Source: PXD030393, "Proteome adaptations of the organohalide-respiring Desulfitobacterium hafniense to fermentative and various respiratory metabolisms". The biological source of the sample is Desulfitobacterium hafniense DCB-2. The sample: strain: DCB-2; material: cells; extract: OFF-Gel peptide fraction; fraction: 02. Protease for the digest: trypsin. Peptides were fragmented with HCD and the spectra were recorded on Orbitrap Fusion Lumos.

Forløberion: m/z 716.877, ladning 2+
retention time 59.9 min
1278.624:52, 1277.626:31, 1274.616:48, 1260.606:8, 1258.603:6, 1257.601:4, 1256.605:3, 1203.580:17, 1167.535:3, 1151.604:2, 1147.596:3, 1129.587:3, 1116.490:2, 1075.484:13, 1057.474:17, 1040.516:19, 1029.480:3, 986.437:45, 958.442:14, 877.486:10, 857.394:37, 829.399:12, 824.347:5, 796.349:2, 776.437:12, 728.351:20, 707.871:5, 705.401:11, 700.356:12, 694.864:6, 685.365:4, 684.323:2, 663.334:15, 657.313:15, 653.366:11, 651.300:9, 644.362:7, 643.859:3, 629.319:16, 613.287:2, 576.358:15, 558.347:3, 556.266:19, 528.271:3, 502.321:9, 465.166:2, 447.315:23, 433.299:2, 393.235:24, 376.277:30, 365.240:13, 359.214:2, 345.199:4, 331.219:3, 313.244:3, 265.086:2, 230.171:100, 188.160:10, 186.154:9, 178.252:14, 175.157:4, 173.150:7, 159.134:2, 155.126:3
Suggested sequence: [+229.1629]-YM[+31.9898]TAEEAK[+229.1629]
Conf.: 90%
Modifications: a TMT 6/10/11-plex tag on the N-terminus, dioxidation on M2 and a TMT 6/10/11-plex tag on K8; Elemental formula: C56[13C]8H103N11[15N]2O21S; Species: Desulfitobacterium hafniense
Assigned peaks:
- tag ion, 230.171
- b6, 986.437
- b5, 857.394
- y1, 376.277
- b1, 393.235
- y2, 447.315
- b4, 728.351
- y7, 1040.516
- b2, 556.266
- b7, 1057.474
- a3, 629.319
- b3, 657.313
- y3, 576.358
- a6, 958.442
- a1, 365.240
- y5, 776.437
- a5, 829.399
- a4, 700.356
- y4, 705.401
- y6, 877.486
- precursor-18^2+, 707.871
- a7, 1029.480
- a2, 528.271
- y3-18, 558.347
- internal M[+31.9898]T, 265.086
- internal M[+31.9898]TAE, 465.166